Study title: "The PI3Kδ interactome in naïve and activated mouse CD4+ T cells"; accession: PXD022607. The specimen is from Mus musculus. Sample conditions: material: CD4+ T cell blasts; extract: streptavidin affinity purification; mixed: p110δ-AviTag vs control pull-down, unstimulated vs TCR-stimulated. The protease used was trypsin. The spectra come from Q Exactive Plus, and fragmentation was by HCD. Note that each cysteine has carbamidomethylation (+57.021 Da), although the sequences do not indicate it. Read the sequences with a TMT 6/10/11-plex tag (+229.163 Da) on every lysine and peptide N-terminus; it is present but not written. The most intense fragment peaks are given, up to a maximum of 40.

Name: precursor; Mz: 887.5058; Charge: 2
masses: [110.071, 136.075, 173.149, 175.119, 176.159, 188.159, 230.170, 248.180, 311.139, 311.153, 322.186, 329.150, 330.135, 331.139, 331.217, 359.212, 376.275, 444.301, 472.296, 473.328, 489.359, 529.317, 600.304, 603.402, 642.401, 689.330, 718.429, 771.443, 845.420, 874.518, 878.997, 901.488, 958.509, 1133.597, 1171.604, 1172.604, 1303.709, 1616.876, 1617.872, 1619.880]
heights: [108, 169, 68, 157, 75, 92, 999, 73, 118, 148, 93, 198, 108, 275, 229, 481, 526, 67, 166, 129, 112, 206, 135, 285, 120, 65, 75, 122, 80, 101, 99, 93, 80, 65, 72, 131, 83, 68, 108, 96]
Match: ELGLEEGVDNLK (high)
Modifications: only the fixed ones; Theoretical neutral mass: 1772.9926 Da; Share of listed intensity explained: 57%; Cleavages seen: 10 of 11; Source protein: DnaJ homolog subfamily C member 9 (Dnajc9, Q91WN1)
Annotated peaks: 230.170 [whole tag] | 331.217 [a1] | 359.212 [b1] | 376.275 [y1] | 444.301 [a2] | 472.296 [b2] | 489.359 [y2] | 529.317 [b3] | 603.402 [y3] | 642.401 [b4] | 718.429 [y4] | 771.443 [b5] | 874.518 [y6] | 878.997 [parent-NH3(2+)] | 1171.604 [b9]